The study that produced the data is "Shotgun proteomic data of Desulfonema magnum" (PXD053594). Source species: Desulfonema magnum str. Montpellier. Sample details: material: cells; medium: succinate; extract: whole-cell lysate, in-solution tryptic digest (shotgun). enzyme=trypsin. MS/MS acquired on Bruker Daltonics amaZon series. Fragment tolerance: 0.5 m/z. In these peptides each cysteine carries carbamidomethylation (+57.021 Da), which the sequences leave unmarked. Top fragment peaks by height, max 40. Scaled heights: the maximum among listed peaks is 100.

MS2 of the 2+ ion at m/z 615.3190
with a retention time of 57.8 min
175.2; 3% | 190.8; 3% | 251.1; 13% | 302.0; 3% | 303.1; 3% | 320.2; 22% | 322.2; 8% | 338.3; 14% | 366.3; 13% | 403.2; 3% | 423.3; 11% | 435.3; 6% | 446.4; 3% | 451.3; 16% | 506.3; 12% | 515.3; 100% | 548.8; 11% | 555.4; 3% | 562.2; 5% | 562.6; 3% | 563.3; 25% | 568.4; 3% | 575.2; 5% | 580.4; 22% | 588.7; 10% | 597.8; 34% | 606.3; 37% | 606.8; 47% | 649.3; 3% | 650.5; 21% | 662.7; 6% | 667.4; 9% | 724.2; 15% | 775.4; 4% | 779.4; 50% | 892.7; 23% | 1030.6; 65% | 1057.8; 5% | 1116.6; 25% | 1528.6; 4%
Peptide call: ISHIESGAIFR - almost certain, 99%
Modifications: none
Molecular formula: C55H88N16O16
Calculated mass: 1228.6564 Da
Precursor error: -26.8 ppm
Intensity explained: 65%
Bonds covered: 10 of 10
Residues the ladder does not order: none
Interpreted peaks: 175.2 y(1), 322.2 y(2), 435.3 y(3), 506.3 y(4), 563.3 y(5), 650.5 y(6), 779.4 y(7), 892.7 y(8), 515.3 y(9)++, 1116.6 y(10), 338.3 b(3), 451.3 b(4), 580.4 b(5), 667.4 b(6), 724.2 b(7), 320.2 b(3)-H2O, 562.2 b(5)-H2O, 649.3 b(6)-H2O, 423.3 a(4), 606.8 precursor-H2O++